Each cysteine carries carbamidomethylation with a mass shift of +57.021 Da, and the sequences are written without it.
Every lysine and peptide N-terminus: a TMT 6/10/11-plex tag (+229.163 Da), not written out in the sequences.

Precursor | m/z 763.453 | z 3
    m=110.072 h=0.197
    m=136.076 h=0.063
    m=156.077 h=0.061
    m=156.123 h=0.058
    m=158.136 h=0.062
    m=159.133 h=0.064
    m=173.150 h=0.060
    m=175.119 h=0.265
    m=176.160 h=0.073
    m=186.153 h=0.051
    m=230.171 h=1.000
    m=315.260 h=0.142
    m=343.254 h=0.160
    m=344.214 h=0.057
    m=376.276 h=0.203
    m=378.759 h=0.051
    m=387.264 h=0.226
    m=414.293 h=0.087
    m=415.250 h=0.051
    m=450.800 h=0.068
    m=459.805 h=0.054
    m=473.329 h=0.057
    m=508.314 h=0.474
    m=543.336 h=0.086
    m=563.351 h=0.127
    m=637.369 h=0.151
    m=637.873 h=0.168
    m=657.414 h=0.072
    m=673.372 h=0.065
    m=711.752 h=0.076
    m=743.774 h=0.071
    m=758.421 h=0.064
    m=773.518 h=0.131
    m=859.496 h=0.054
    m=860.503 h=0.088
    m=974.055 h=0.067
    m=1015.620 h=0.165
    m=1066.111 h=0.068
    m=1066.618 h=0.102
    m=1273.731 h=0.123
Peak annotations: 175.119 y1+, 230.171 whole tag, 315.260 a1+, 343.254 b1+, 387.264 y4++, 414.293 b2+, 450.800 b4++, 508.314 b5++, 543.336 b3+, 637.369 y8++, 637.873 y8++ 13C, 673.372 internal AEKD, 758.421 b9++, 773.518 y4+, 1015.620 b5+, 1273.731 y8+
Best candidate: IAEKDEEIEQLKR (99%)
Chemical formula: C92[13C]12H177N22[15N]3O31; Share of listed intensity explained: 64%; Bond coverage: 7 of 12; Source protein: Myosin-3 (Myh3, P13541); Residues: 1577-1589; Measured neutral mass: 2287.337 Da

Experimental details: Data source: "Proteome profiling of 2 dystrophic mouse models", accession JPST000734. The sample derives from Mus musculus. Experimental condition: strain: C57BL/6 background; material: tibialis anterior muscle; health: mixed: healthy and Duchenne muscular dystrophy models; time: 16 weeks of age; multiplexed genotypes: wild type, mdx, mdx52 (3 mice each); fraction: IEF fraction 72. Enzymatic digestion was performed using trypsin. These are HCD spectra acquired on Q Exactive.